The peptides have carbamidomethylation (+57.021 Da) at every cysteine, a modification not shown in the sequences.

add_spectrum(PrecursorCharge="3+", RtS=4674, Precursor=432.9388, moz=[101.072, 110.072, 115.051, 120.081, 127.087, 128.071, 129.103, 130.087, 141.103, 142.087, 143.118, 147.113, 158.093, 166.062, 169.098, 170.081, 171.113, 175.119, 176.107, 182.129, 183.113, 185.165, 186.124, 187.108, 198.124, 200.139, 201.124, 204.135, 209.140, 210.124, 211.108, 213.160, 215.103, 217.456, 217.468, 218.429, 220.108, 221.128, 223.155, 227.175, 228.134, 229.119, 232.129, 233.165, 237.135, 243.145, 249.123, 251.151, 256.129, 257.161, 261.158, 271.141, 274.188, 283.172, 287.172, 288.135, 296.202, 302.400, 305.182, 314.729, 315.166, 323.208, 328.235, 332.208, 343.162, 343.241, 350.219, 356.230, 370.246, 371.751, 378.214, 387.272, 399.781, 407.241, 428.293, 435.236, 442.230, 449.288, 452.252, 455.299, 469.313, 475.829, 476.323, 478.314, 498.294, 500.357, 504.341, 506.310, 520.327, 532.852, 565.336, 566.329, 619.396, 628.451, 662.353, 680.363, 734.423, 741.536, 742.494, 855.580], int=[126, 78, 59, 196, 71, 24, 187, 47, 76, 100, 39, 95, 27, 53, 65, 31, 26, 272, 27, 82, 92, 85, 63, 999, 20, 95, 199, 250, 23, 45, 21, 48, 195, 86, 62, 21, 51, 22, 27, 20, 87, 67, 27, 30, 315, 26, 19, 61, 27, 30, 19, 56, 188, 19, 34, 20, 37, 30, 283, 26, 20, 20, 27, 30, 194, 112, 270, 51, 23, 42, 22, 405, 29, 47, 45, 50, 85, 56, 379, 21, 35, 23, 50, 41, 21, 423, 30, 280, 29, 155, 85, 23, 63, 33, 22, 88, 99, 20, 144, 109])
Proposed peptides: {"DVQVLK[GG]ILVR": 0.99}
Mods: a diglycine remnant of ubiquitin on K6
Formula: C58H105N17O16
Monoisotopic mass: 1295.7925 Da
Precursor mass error: +1.6 ppm
Bond coverage: 8 of 9
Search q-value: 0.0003
Protein: Tetratricopeptide repeat protein 27 (TTC27, Q6P3X3)
Position in protein: 664-673
Organism: Homo sapiens
Ion assignments:
- imm(Q), 101.07
- y(1)-NH3, 158.09
- y(1), 175.12
- a(2), 187.11
- b(2), 215.10
- y(2)-NH3, 257.16
- y(2), 274.19
- a(3), 315.17
- b(3), 343.16
- y(3)-NH3, 370.25
- y(5) 2+, 371.75
- y(3), 387.27
- y(6) 2+, 428.29
- b(4), 442.23
- internal VLK[GG], 455.30
- y(7)-NH3 2+, 469.31
- y(4), 500.36
- y(5), 742.49
- y(6), 855.58
Probable second peptide in the scan: VHLVGIDIFTGK (3+, m/z 433.59): y(1) 147.11, y(2) 204.14, b(2) 237.14, y(3) 305.18, b(3) 350.22, b(4) 449.29, y(4) 452.25, b(5) 506.31, y(5) 565.34, b(6) 619.40, y(6) 680.36, b(7) 734.42

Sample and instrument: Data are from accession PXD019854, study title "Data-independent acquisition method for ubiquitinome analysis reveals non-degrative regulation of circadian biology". The sample was taken from Homo sapiens. Recorded for this sample: strain: U2OS; material: cells; treatment: MG132 (proteasome inhibitor); dose: 10 µM; time: 4 h; medium: DMEM with 10% fetal bovine serum; extract: diGly (K-ε-GG) antibody enrichment; fraction: pool P2. Cleaved with trypsin. Mass spectrometer Q Exactive, fragmentation HCD.